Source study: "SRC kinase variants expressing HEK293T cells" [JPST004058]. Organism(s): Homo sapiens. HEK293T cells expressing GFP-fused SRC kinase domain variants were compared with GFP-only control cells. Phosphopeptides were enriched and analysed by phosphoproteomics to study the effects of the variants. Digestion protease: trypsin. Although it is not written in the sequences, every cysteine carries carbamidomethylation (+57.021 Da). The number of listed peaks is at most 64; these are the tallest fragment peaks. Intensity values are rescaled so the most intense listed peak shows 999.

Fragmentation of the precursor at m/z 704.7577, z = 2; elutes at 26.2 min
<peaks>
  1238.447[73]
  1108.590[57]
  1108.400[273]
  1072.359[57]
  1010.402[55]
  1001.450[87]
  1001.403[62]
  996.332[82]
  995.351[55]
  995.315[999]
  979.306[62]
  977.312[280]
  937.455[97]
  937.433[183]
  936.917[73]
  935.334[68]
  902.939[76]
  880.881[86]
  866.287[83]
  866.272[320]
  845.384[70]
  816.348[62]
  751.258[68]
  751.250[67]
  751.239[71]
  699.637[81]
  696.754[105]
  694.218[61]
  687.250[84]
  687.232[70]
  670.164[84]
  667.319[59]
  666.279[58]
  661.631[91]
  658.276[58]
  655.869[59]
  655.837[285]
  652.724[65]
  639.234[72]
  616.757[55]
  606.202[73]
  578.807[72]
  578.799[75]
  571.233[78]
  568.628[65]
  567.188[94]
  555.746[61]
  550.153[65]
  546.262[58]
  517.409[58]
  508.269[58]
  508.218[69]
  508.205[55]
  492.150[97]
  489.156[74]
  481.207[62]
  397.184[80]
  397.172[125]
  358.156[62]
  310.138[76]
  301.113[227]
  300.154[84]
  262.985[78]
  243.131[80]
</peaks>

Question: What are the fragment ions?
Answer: 508.218 = y(4) | 751.250 = y(5) | 866.272 = y(6) | 995.315 = y(7) | 1108.400 = y(8) | 301.113 = b(3) | 977.312 = y(7)-H2O | 489.156 = y(7)-H2O++ | 397.172 = b(4)-NH3 | 300.154 = internal GEL

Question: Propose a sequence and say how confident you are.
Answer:
- NGELEDY[Phospho]MSDR: confident